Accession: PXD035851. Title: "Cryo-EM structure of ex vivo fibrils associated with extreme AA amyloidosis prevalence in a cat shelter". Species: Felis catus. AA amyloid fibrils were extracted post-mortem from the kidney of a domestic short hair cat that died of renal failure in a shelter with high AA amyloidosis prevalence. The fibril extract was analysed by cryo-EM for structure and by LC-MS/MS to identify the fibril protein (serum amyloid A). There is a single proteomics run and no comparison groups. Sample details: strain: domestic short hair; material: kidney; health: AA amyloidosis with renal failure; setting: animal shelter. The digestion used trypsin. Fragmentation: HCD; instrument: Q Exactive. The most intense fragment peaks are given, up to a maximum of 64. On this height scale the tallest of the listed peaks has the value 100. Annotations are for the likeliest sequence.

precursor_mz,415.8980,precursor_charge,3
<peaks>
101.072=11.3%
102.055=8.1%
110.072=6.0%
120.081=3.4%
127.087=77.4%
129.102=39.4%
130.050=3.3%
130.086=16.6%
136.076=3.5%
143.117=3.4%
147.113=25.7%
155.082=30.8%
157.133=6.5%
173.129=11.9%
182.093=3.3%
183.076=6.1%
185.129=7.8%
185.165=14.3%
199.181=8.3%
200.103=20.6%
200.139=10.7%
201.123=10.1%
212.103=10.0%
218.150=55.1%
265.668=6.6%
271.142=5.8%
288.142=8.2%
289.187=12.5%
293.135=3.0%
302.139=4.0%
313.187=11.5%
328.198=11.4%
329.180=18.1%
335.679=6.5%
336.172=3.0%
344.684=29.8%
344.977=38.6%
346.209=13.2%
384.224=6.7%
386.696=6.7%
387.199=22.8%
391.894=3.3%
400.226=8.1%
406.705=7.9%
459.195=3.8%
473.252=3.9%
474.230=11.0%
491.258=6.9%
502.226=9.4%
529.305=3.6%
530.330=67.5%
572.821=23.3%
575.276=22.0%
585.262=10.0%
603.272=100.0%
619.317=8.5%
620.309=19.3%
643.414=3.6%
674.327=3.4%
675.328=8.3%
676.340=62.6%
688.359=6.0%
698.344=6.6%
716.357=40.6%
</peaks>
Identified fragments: b5 at 603.27, y5 at 530.33, y2 at 218.15, b6 at 716.36, y1-H2O at 129.10, y1 at 147.11, y10 2+ at 572.82, a5 at 575.28, int AQ at 200.10, y3-NH3 at 329.18, y1-NH3 at 130.09, y3 at 346.21, int LAQ at 313.19, y3-H2O at 328.20, immonium Q at 101.07, b4 at 474.23, y2-H2O at 200.14, y2-NH3 at 201.12, b5-H2O at 585.26, int SREE at 502.23, immonium E at 102.06, int LA at 185.13, int LAQA at 384.22, y5 2+ at 265.67, b6-H2O at 698.34, int LA-CO at 157.13, a6 at 688.36, int AQA at 271.14, b5 2+ at 302.14, y9 2+ at 529.31, y6 at 643.41, b5-H2O 2+ at 293.14
Sequence: TSREEILAQAK 99%
Chemical formula: C52H92N16O19
Explained intensity: 57%
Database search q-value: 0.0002
From protein: Myosin-9 (MYH9, A0ABI7YXZ1)
Protein positions: 1680-1690
Observed mass: 1244.672 Da